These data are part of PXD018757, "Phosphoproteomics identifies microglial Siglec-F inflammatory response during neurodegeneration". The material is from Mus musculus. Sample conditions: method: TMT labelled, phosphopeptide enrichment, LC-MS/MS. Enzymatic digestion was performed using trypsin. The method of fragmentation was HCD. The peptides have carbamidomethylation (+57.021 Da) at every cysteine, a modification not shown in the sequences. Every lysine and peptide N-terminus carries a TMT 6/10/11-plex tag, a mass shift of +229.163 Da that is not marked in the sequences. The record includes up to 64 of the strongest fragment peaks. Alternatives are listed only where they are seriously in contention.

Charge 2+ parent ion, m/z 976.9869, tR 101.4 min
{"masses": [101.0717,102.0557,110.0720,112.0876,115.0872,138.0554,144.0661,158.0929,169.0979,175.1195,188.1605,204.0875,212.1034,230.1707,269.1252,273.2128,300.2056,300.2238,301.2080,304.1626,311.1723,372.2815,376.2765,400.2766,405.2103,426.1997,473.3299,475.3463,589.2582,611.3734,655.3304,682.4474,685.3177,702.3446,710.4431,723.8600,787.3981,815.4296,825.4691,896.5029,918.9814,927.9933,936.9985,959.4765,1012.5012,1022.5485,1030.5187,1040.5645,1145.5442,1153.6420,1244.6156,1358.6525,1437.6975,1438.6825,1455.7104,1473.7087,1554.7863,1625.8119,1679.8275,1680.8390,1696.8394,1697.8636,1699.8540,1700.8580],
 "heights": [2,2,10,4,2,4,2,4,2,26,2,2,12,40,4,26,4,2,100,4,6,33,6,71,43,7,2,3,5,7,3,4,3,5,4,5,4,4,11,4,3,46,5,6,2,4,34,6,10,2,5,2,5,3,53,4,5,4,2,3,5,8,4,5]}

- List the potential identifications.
  * AVPNVDAGSIIS(ph)DTER (98%)

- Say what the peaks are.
  immonium E 102.0557, immonium R-NH3 112.0876, y1-NH3 158.0929, y1 175.1195, internal PN 212.1034, tag ion 230.1707, a1 273.2128, b1 301.2080, y2 304.1626, internal VPN 311.1723, a2 372.2815, b2 400.2766, y3 405.2103, internal PNVD 426.1997, y5-H3PO4 589.2582, b4 611.3734, a5 682.4474, y6-H3PO4 702.3446, b5 710.4431, y7-H3PO4 815.4296, b6 825.4691, b7 896.5029, precursor-H3PO4^2+ 927.9933, y9-H3PO4 959.4765, b9-H2O 1022.5485, y10-H3PO4 1030.5187, b9 1040.5645, y11-H3PO4 1145.5442, b10 1153.6420, y12-H3PO4 1244.6156, y13-H3PO4 1358.6525, y14-H3PO4 1455.7104, y15-H3PO4 1554.7863

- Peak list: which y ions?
  y1, y2 and y3.

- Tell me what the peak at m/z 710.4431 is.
  m/z 710.4431, ion b5, the first 5 residues (AVPNV), charge 1+.